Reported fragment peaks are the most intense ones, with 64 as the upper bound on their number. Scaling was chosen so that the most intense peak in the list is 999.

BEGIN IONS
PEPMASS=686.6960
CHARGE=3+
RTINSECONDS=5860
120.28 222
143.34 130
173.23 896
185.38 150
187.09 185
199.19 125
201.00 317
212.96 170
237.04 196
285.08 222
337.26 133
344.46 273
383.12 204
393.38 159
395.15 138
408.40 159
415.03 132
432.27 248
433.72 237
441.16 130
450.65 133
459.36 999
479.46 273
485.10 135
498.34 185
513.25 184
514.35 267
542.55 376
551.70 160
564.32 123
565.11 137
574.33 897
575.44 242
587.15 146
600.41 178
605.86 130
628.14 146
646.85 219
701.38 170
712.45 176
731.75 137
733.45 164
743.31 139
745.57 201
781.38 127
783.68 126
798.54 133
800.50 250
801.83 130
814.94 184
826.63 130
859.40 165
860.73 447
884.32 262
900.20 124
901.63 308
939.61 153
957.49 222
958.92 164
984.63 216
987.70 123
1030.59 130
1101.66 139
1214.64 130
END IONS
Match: TVSLEEAGGLAETLLDGQVR
Match confidence: probable
Modifications: none; Calculated monoisotopic mass: 2057.0641 Da; Intensity explained: 38%; Observed mass: 2057.066 Da; Stretches of unproven order: T1-G9, G17-R20
Assigned peaks: 173.23 = a2; 344.46 = y6++; 459.36 = y4; 479.46 = b10++; 542.55 = y10-H2O++; 574.33 = y5; 575.44 = y5 isotope; 712.45 = b7-H2O; 800.50 = y7; 901.63 = y8; 957.49 = b10; 1030.59 = y9; 1101.66 = y10; 1214.64 = y11

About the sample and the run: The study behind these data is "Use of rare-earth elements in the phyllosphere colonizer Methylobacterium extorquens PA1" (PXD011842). The origin of the sample is Methylorubrum extorquens PA1. Recorded for this sample: strain: PA1; material: bacterial cells. The digesting enzyme was trypsin. The spectra come from Orbitrap Fusion, and fragmentation was by HCD. Expect fragment mass errors of up to 0.5 m/z.